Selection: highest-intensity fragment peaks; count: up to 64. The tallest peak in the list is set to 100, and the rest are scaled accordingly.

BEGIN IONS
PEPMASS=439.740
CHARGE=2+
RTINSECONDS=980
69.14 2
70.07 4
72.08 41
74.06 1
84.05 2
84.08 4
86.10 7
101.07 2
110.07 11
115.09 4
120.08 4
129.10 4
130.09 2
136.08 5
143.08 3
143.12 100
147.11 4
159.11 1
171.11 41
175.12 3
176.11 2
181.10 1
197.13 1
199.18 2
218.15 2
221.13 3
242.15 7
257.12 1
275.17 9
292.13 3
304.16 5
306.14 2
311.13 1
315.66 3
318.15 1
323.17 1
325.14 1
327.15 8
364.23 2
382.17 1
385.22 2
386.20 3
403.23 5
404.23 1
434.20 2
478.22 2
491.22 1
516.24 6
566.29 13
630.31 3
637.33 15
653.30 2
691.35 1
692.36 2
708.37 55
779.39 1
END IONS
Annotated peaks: y1 +K 147.11; y2 +A 218.15; y3 +G 275.17; y4 +Q 403.23; y5 +Y 566.29; y6 +A 637.33; y7 +A 708.37; b2 +AV 171.11; b3 +A 242.15; y1-H2O 129.10; y1-NH3 130.09; y4-H2O 385.22; y4-NH3 386.20; y7-NH3 691.35; a2 143.12; int AA-CO 115.09; int AA 143.08; int QGA 257.12; int YQ 292.13; int AAY 306.14; int AAYQ 434.20; imm. V 72.08; imm. Q-NH3 84.05; imm. K-NH3 84.08; imm. Q 101.07; imm. Y 136.08
Candidate: AVAAYQGAK, probability 99%
Formula: C39H63N11O12
Calculated monoisotopic mass: 877.4658 Da
Share of listed intensity explained: 79%
Bond coverage: 7 of 8
Precursor neutral mass: 877.465 Da
Stretches of unproven order: A1-V2

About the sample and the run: Sample from Methylocystis hydrogenophila. Peptides were generated by digestion with trypsin. Spectra were acquired on Q Exactive.